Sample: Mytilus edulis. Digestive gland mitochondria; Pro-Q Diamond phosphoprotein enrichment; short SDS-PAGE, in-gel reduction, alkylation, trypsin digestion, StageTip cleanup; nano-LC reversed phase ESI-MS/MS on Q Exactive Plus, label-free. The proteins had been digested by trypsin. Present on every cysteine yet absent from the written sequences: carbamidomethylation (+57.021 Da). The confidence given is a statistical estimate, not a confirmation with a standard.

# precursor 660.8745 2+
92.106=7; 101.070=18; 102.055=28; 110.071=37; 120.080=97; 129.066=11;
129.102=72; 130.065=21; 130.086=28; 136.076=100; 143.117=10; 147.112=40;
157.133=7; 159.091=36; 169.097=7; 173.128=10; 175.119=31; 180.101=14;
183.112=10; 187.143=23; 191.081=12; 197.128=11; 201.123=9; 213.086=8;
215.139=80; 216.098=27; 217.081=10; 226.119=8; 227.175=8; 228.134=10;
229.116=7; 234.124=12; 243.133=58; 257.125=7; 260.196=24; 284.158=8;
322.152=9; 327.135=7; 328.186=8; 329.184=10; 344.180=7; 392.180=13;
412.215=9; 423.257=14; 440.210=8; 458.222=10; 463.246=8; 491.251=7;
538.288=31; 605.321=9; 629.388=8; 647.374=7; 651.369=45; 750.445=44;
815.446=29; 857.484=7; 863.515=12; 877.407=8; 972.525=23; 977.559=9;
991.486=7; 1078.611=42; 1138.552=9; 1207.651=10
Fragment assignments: 136.076 (immonium Y), 215.139 (a2), 129.102 (y1-H2O), 243.133 (b2), 651.369 (y5), 1078.611 (y9), 147.112 (y1), 538.288 (y4), 130.086 (y1-NH3), 102.055 (immonium E), 216.098 (internal TN), 260.196 (y2), 423.257 (y3), 392.180 (internal LDY), 863.515 (y7), 228.134 (internal NI), 1207.651 (y10), 458.222 (b4), 977.559 (y8), 201.123 (internal LD-CO), 328.186 (internal VLD), 440.210 (b4-H2O), 229.116 (internal LD), 344.180 (b3), 491.251 (internal VLDY)
Sequence: IETNIVLDYLK, probability 0.99
PTMs: none; Monoisotopic mass: 1319.7337 Da; Error: +0.6 ppm; Bond coverage: 9 of 10; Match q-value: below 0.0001; Protein: Uncharacterized protein (MEDL_42660, A0A8S3THL4); Organism: Mytilus edulis; Observed mass: 1319.734 Da; Order taken from the database: I5-V6